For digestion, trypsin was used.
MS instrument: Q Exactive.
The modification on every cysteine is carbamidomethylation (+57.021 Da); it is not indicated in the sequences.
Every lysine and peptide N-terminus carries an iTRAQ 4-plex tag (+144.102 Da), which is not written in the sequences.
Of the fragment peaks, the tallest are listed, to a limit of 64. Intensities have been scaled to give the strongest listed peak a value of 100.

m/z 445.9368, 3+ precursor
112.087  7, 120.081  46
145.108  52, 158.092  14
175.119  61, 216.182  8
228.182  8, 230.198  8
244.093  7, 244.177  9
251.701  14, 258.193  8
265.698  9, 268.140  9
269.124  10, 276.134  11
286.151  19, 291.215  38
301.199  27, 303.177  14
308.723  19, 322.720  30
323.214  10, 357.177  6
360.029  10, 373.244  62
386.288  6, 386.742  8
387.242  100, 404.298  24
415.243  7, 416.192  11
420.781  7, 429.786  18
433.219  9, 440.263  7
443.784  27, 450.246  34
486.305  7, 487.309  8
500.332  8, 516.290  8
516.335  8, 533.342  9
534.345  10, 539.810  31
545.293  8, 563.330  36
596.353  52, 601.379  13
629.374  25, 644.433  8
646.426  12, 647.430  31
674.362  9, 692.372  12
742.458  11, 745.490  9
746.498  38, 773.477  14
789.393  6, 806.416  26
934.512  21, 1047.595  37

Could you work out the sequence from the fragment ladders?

The precursor, m/z 445.9368 with charge state 3+, has neutral mass 1334.789 Da.

y series, C-terminal end first, starting from the mass of water plus a proton (19.018):
y1 175.119: +156.101 = R
y2 303.177: +128.058 = Q
y3 450.246: +147.069 = F
y4 563.330: +113.084 = L/I
y5 692.372: +129.042 = E
y6 806.416: +114.044 = N
Delta mass, final y ion to intact peptide (MH+): 529.38 = perhaps K(+144.10) + L/I, after taking off the terminal +144.10 (order unknown)

b ions, from the N-terminus, starting at a proton (1.007):
b1 258.193: +257.186 = L/I with the terminal +144.10
b3 644.433: +386.240 = perhaps K(+144.10) + N (order unknown)
b4 773.477: +129.044 = E

The complement of y 806.416 lies 272.19 from b 258.193: K(+144.10)

The peptide comes out as LKNELFQR, calculated mass 1334.791 Da. These steps cannot tell L from I.

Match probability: 0.99
Peak annotations:
112.09	R-NH3 immonium
120.08	F immonium
145.11	intact tag
158.09	y1-NH3
175.12	y1
230.20	a1
244.09	int(NE)
258.19	b1
265.70	b2(2+)
276.13	int(FQ)
286.15	y2-NH3
303.18	y2
322.72	b3(2+)
357.18	int(NEL)
387.24	b4(2+)
433.22	y3-NH3
440.26	parent-NH3(3+)
443.78	b5(2+)
450.25	y3
516.29	int(KNE)
539.81	y7(2+)
563.33	y4
629.37	int(KNEL)
644.43	b3
674.36	y5-H2O
692.37	y5
773.48	b4
789.39	y6-NH3
806.42	y6